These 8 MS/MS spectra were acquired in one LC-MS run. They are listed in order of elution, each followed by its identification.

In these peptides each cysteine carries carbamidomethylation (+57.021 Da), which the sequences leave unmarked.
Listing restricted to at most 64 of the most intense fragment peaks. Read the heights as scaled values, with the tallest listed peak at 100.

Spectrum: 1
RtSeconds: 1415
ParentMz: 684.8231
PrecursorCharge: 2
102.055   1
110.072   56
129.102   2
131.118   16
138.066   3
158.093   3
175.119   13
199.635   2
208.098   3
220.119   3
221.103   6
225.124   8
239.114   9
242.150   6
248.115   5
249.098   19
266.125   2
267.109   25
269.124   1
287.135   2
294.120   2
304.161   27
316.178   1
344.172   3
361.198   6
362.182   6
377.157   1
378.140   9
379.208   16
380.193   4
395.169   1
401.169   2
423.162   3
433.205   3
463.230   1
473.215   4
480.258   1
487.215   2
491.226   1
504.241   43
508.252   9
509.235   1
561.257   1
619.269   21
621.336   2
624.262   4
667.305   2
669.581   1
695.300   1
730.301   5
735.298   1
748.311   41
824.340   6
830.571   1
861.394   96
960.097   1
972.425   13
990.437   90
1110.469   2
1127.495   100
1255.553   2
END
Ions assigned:
175.119	y1
304.161	y2
433.205	y3
504.241	y4
619.269	y5
748.311	y6
861.394	y7
990.437	y8
1127.495	y9
1255.553	y10
242.150	b2
379.208	b3
508.252	b4
621.336	b5
158.093	y1-NH3
287.135	y2-NH3
487.215	y4-NH3
730.301	y6-H2O
972.425	y8-H2O
1110.469	y9-NH3
225.124	b2-NH3
361.198	b3-H2O
362.182	b3-NH3
491.226	b4-NH3
480.258	a4
239.114	HE-CO internal
249.098	HE-H2O internal
266.125	QH internal
267.109	HE internal
377.157	QHE-H2O internal
380.193	HEI internal
395.169	QHE internal
509.235	HEIE internal
102.055	imm E
110.072	imm H
First choice: IQHEIEDAEER
Est. probability: 0.99
Modified residues: none
Share of listed intensity explained: 88%
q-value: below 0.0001
Observed mass: 1367.632 Da

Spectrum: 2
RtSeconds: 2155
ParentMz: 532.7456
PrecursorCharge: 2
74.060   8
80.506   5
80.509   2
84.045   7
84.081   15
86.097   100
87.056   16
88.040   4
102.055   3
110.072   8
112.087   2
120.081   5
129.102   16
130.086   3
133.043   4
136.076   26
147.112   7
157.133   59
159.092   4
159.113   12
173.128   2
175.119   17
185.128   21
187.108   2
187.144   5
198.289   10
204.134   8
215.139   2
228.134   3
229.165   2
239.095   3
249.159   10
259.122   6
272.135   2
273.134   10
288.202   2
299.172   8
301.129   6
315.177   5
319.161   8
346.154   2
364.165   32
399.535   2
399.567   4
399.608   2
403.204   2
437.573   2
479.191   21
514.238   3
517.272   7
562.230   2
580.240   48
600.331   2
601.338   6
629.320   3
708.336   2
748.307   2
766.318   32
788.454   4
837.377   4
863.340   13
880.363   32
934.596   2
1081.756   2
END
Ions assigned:
147.112	y1
204.134	y2
364.165	y3
479.191	y4
580.240	y5
766.318	y6
880.363	y7
185.128	b2
299.172	b3
129.102	y1-H2O
130.086	y1-NH3
187.108	y2-NH3
346.154	y3-H2O
562.230	y5-H2O
748.307	y6-H2O
863.340	y7-NH3
157.133	a2
228.134	LN internal
273.134	NW-CO internal
301.129	NW internal
74.060	imm T
84.081	imm K-NH3
86.097	imm L/I
87.056	imm N
88.040	imm D
133.043	imm C(cam)
159.092	imm W
First choice: ALNWTDCGK
Est. probability: 0.99
Modified residues: only the fixed ones
Share of listed intensity explained: 71%
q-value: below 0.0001
Observed mass: 1063.477 Da

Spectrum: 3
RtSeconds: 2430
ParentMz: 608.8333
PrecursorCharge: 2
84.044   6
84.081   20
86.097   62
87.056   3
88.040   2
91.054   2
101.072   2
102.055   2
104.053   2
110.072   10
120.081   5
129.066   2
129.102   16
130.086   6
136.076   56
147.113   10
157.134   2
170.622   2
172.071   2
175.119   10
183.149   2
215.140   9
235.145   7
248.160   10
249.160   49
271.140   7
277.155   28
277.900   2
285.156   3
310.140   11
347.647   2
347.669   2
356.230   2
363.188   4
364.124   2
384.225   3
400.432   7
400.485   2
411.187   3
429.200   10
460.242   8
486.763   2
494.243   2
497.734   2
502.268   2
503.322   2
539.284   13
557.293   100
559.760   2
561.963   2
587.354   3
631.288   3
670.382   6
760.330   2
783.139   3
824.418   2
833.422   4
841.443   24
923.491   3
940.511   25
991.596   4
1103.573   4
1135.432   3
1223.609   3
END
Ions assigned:
147.113	y1
248.160	y2
363.188	y3
460.242	y4
557.293	y5
670.382	y6
841.443	y8
940.511	y9
1103.573	y10
277.155	b2
129.102	y1-H2O
130.086	y1-NH3
539.284	y5-H2O
824.418	y8-NH3
923.491	y9-NH3
249.160	a2
172.071	GN internal
271.140	VGN internal
285.156	GNL internal
310.140	PPD internal
384.225	VGNL internal
411.187	PPDT internal
84.081	imm K-NH3
86.097	imm L/I
87.056	imm N
88.040	imm D
136.076	imm Y
First choice: IYVGNLPPDTK
Est. probability: 0.99
Modified residues: none
Share of listed intensity explained: 78%
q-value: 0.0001
Observed mass: 1215.652 Da
Probable co-eluting peptide: RLDMDEALVR [z=2] - y1 175.119, y5 587.354, b5 631.288, b6 760.330, y7 833.422

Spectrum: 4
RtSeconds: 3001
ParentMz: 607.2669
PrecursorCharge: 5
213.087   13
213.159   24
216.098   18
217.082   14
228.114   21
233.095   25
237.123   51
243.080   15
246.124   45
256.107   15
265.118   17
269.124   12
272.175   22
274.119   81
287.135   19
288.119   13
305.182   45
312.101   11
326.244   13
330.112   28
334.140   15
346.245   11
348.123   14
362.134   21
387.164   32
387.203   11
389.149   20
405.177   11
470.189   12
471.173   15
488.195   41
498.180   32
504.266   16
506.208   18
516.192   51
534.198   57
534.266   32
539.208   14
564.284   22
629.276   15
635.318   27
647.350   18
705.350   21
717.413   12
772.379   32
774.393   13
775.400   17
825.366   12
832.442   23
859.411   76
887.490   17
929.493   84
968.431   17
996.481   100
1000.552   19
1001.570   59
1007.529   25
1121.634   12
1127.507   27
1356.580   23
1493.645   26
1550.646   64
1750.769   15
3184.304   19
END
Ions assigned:
305.182	y3
564.284	y5
635.318	y6
772.379	y7
859.411	y8
996.481	y9
1127.507	y10
1356.580	y12
1493.645	y13
1550.646	y14
825.366	y15²⁺
1750.769	y16
968.431	y18²⁺
348.123	b3
534.198	b4
243.080	b2-H2O
330.112	b3-H2O
516.192	b4-H2O
629.276	b5-H2O
233.095	a2
506.208	a4
216.098	NT internal
217.082	DT internal
237.123	TY-CO internal
246.124	SW-CO internal
256.107	SW-H2O internal
265.118	TY internal
269.124	ANT-H2O internal
274.119	SW internal
287.135	ANT internal
288.119	ADT internal
387.203	SWI internal
498.180	HNDM internal
First choice: EMSWIADTYANTVGHNDMHSHACVTGK
Est. probability: 0.99
Modified residues: only the fixed ones
Share of listed intensity explained: 60%
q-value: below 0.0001
Observed mass: 3031.298 Da

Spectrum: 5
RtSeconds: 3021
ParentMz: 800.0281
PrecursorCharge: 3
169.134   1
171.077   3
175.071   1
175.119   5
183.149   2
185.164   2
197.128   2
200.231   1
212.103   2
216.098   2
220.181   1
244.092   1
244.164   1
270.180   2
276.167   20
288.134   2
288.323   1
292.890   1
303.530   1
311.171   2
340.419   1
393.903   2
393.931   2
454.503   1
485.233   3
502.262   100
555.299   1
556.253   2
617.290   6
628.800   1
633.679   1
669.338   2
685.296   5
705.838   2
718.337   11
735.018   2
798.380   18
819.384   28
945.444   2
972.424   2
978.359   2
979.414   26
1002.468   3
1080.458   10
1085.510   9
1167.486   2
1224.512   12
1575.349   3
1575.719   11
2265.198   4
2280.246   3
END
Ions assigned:
175.119	y1
276.167	y2
502.262	y4
617.290	y5
718.337	y6
819.384	y7
979.414	y8
1080.458	y9
1167.486	y10
1224.512	y11
555.299	b5
669.338	b6
798.380	b7
945.444	b8
1002.468	b9
485.233	y4-NH3
1085.510	b10-H2O
183.149	a2
169.134	PV-CO internal
197.128	PV internal
216.098	AGS internal
244.092	NE internal
311.171	PVN internal
556.253	PVNMN internal
685.296	PVNMNE internal
First choice: IPVNMNEFGTAGSTCTTDPETR
Est. probability: 0.99
Modified residues: only the fixed ones
Share of listed intensity explained: 83%
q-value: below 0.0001
Observed mass: 2397.062 Da

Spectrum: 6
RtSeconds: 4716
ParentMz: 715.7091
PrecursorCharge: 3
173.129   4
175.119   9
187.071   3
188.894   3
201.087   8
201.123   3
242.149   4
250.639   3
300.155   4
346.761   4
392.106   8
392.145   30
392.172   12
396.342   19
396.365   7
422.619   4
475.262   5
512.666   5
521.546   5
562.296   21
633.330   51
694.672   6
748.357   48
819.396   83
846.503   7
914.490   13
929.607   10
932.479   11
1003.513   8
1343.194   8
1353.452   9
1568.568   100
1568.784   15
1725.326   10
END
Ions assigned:
175.119	y1
475.262	y4
562.296	y5
633.330	y6
748.357	y7
819.396	y8
932.479	y9
1003.513	y10
914.490	b10
173.129	SL-CO internal
187.071	AD internal
201.087	EA internal
201.123	SL internal
242.149	GLA internal
300.155	AVE internal
First choice: TGSLNSIGLAVEAIADASTQAR
Est. probability: 0.90
Modified residues: none
Share of listed intensity explained: 51%
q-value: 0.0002
Observed mass: 2144.105 Da

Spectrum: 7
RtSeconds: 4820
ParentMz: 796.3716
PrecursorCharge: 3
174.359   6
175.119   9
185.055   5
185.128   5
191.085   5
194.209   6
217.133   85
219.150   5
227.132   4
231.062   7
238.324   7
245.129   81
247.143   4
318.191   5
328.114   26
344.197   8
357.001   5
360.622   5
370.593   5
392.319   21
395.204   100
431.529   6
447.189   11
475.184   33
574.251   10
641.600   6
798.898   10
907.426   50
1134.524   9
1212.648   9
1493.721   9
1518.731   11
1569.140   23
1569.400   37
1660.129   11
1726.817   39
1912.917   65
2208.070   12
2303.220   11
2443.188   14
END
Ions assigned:
175.119	y1
395.204	y3
1726.817	y14
907.426	y15²⁺
1912.917	y16
231.062	b2
328.114	b3
475.184	b4
574.251	b5
1134.524	y9-NH3
447.189	a4
217.133	PF-CO internal
219.150	FV-CO internal
245.129	PF internal
247.143	FV internal
344.197	PFV internal
First choice: DDPFVSMSPFLNELERDYGR
Est. probability: 0.90
Modified residues: none
Share of listed intensity explained: 69%
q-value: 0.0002
Observed mass: 2386.093 Da

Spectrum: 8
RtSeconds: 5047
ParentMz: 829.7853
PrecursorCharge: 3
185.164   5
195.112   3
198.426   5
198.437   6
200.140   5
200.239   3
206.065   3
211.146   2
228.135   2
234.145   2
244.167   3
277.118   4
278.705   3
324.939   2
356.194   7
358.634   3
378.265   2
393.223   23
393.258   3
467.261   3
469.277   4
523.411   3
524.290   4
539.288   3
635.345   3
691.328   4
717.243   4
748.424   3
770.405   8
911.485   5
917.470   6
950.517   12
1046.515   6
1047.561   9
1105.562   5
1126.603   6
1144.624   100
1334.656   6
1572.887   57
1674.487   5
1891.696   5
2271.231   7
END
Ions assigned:
234.145	y2
950.517	y8
1047.561	y9
524.290	y9²⁺
1144.624	y10
228.135	b2
356.194	b3
469.277	b4
770.405	b7
917.470	b8
1046.515	b9
1126.603	y10-H2O
539.288	b5-NH3
200.140	a2
195.112	PP internal
211.146	IP internal
277.118	FE internal
First choice: NLQISDVFEIAIPPPETIIYSK
Est. probability: 0.90
Modified residues: none
Share of listed intensity explained: 51%
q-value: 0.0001
Observed mass: 2486.334 Da

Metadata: Biological source: Schistosoma mansoni. Sample details: material: esophageal fragment; time: adult, 45 days after mouse infection. The protease used was trypsin.